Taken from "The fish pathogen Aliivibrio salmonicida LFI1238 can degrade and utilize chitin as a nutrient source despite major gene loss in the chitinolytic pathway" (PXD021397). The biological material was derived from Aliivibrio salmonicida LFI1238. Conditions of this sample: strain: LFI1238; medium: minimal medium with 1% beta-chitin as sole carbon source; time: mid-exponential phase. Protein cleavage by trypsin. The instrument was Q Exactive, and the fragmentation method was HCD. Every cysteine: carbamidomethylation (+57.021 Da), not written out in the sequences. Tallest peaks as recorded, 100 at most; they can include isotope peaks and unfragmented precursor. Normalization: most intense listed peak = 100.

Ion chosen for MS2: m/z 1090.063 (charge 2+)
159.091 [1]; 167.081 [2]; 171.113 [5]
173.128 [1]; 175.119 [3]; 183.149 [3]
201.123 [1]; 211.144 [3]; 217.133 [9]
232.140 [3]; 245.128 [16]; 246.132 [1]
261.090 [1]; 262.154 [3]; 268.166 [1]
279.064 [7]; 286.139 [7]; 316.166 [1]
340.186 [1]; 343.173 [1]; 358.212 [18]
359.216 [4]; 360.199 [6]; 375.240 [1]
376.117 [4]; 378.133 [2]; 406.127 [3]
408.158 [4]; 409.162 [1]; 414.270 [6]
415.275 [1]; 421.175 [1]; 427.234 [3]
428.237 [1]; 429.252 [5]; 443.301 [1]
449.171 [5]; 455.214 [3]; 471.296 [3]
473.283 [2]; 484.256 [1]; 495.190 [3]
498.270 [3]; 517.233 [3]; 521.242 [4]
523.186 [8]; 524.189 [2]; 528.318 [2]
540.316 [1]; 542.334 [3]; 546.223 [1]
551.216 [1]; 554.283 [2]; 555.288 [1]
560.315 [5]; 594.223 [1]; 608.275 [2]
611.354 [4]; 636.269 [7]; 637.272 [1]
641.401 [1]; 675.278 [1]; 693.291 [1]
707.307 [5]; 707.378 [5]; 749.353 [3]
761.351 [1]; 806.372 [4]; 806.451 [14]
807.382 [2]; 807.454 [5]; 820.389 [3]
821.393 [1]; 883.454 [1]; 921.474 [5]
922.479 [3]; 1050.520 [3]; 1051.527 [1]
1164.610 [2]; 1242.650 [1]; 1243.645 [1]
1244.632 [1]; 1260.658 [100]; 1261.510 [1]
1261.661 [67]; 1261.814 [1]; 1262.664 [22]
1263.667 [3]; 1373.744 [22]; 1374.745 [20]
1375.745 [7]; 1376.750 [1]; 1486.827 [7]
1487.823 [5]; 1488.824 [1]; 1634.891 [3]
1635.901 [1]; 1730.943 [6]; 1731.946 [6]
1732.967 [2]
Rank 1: AVDM(diox)PFLLPIEDVFSIQGR
Probability correct: 0.90
Matched intensity: 83%; Backbone bonds with an ion: 16 of 18; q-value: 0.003
Ions assigned: 171.11 is b2+ | 173.13 is internal SI-CO | 175.12 is y1+ | 183.15 is internal LP-CO | 201.12 is internal SI | 211.14 is internal LP | 217.13 is internal PF-CO | 232.14 is y2+ | 245.13 is internal PF | 246.13 is internal PF M+1 | 261.09 is internal M(diox)P | 279.06 is internal DM(diox) | 286.14 is b3+ | 340.19 is internal PIE | 343.17 is y3-NH3+ | 358.21 is internal PFL | 359.22 is internal PFL M+1 | 360.20 is y3+ | 376.12 is internal DM(diox)P | 378.13 is internal VDM(diox) | 408.16 is internal M(diox)PF | 409.16 is internal M(diox)PF M+1 | 421.18 is a4+ | 449.17 is b4+ | 455.21 is internal PIED | 471.30 is internal PFLL | 473.28 is y4+ | 521.24 is internal M(diox)PFL | 523.19 is internal DM(diox)PF | 524.19 is internal DM(diox)PF M+1 | 546.22 is b5+ | 554.28 is internal PIEDV | 555.29 is internal PIEDV M+1 | 560.32 is y5+ | 675.28 is b6-H2O+ | 693.29 is b6+ | 707.38 is y6+ | 806.37 is b7+ | 806.45 is y7+ | 807.38 is b7+ M+1 | 807.45 is y7+ M+1 | 921.47 is y8+ | 922.48 is y8+ M+1 | 1050.52 is y9+ | 1051.53 is y9+ M+1 | 1242.65 is y11-H2O+ | 1243.65 is y11-H2O+ M+1 | 1260.66 is y11+ | 1261.66 is y11+ M+1 | 1262.66 is y11+ M+2 | 1263.67 is y11+ M+3 | 1373.74 is y12+ | 1374.75 is y12+ M+1 | 1375.75 is y12+ M+2 | 1376.75 is y12+ M+3 | 1486.83 is y13+ | 1487.82 is y13+ M+1 | 1488.82 is y13+ M+2 | 1730.94 is y15+ | 1731.95 is y15+ M+1